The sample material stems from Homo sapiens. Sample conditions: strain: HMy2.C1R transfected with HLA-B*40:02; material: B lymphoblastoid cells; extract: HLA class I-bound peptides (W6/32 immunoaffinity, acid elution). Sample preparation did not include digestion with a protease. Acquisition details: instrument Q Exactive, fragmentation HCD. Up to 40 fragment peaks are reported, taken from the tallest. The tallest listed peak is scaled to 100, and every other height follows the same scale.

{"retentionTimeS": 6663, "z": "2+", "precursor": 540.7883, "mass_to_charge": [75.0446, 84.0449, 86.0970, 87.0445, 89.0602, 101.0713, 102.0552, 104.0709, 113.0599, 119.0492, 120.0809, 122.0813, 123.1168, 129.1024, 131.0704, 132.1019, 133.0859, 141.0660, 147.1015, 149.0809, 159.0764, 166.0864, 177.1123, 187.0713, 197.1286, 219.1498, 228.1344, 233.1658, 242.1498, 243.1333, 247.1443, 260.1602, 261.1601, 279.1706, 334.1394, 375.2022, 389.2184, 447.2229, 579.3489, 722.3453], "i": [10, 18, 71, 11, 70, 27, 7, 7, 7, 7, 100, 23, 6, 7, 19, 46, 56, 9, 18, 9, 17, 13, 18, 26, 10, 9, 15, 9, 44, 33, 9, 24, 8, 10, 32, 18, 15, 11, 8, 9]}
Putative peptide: GEFLQFVQL
Certainty: very high, 99%
Monoisotopic mass: 1079.5651 Da | Mass error: -2.9 ppm | Share of listed intensity explained: 63% | Source protein: Condensin-2 complex subunit G2 (NCAPG2, Q86XI2) | Location: 17-25 | Taxon: Homo sapiens
Ions assigned: 120.08 -> Imm-F, 86.10 -> Imm-L/I, 132.10 -> y1, 242.15 -> y2-H2O, 243.13 -> y2-NH3, 334.14 -> b3, 101.07 -> Imm-Q, 187.07 -> b2, 260.16 -> y2, 84.04 -> Imm-E-H2O, 375.20 -> int(QFV), 159.08 -> a2, 389.22 -> int(FLQ), 228.13 -> int(VQ), 447.22 -> b4, 219.15 -> int(FV-CO), 722.35 -> b6, 247.14 -> int(FV), 233.17 -> int(FL-CO), 261.16 -> int(FL), 102.06 -> Imm-E